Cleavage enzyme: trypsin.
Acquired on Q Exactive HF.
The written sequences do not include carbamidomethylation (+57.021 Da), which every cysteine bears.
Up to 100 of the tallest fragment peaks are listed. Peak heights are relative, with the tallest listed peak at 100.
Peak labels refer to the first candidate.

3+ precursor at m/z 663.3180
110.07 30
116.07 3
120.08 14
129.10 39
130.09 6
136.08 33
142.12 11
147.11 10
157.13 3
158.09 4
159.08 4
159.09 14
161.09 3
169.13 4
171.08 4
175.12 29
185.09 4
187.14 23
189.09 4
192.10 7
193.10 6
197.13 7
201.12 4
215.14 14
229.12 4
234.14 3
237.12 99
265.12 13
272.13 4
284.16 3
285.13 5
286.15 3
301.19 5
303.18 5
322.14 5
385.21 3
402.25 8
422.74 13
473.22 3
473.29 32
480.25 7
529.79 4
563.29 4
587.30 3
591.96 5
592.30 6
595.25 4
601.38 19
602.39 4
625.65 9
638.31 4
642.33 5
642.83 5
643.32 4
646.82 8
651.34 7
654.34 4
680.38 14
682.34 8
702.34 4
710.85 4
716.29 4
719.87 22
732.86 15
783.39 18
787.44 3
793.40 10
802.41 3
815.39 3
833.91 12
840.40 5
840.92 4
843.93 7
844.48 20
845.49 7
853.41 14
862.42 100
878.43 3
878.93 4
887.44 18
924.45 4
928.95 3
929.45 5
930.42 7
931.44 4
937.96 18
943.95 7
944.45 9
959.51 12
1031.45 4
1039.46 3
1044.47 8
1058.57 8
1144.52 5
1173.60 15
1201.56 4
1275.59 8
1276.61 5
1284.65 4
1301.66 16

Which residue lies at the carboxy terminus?
R = arginine.

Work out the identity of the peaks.
| m/z | ion |
|---|---|
| 175.12 | y1 +R |
| 680.38 | y6 |
| 924.45 | y8 +ED |
| 1039.46 | y9 +D |
| 646.82 | y11++ +PR |
| 682.34 | y12++ +A |
| 732.86 | y13++ +T |
| 783.39 | y14++ +T |
| 833.91 | y15++ +T |
| 862.42 | y16++ +G |
| 943.95 | y17++ +Y |
| 265.12 | b2 +TY |
| 322.14 | b3 +G |
| 158.09 | y1-NH3 |
| 303.18 | y5-H2O++ |
| 1275.59 | y11-NH3 |
| 638.31 | y11-NH3++ |
| 853.41 | y16-H2O++ |
| 237.12 | a2 |
| 159.08 | internal GT |
| 161.09 | internal ST-CO |
| 171.08 | internal ST-H2O |
| 187.14 | internal TL-CO |
| 189.09 | internal ST |
| 197.13 | internal TL-H2O |
| 215.14 | internal TL |
| 120.08 | imm. F |
| 136.08 | imm. Y |
| 944.45 | y17++ isotope |

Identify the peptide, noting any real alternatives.
TYGTTTAPRDEDGSTLFR (prob. 99%)

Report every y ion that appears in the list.
y1, y6, y8, y9, y11, y12, y13, y14, y15, y16 and y17.

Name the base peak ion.
The ion observed at m/z 862.42 is y16++. It represents the last 16 residues (GTTTAPRDEDGSTLFR), charge 2+.

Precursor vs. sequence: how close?
Theory gives m/z 663.3167; the error is then +1.9 ppm.

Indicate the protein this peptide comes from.
182 kDa tankyrase-1-binding protein (TNKS1BP1, Q9C0C2), residues 201 to 218.